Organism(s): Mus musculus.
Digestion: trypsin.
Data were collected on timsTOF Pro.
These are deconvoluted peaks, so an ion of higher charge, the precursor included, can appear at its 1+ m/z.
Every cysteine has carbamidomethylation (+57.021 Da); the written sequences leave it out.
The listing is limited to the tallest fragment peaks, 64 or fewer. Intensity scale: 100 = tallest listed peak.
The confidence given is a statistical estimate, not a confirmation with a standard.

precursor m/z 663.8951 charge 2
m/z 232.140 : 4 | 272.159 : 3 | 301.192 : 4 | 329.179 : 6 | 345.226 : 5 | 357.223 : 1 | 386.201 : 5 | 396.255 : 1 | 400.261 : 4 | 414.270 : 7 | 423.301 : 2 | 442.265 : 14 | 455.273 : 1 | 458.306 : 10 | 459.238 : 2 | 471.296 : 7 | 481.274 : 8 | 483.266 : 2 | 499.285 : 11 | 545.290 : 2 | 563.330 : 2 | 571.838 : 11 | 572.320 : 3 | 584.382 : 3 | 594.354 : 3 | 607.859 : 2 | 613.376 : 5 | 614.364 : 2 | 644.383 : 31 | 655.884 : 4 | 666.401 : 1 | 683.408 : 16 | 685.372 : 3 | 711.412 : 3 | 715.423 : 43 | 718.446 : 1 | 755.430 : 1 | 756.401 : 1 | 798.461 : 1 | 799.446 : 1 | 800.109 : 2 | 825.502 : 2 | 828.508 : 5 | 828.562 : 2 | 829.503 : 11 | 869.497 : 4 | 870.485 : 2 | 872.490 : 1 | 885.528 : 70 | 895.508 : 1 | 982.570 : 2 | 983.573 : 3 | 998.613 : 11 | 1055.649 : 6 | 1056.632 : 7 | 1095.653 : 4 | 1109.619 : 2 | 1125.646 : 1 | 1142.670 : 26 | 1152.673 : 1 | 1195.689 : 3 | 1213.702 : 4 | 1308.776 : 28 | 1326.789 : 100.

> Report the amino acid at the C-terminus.
Arginine (R)

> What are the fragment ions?
232.140	y2
272.159	b3
329.179	b4
345.226	y3
414.270	a5
442.265	b5
458.306	y4
481.274	b6-H2O
499.285	b6
563.330	y11-NH3(2+)
571.838	y11(2+)
594.354	b7-H2O
644.383	y5
683.408	b8
715.423	y6
828.508	y7
869.497	b9
885.528	y8
982.570	b10
998.613	y9
1095.653	b11
1125.646	y11-NH3
1142.670	y11
1152.673	b12
1195.689	y12-H2O
1213.702	y12
1326.789	precursor

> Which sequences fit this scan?
IASGLGLAWIIGR
ID confidence: very strong
Alternative assignments: none in contention

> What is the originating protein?
Glutathione S-transferase 3, mitochondrial (Mgst3, Q9CPU4), residues 85 to 97.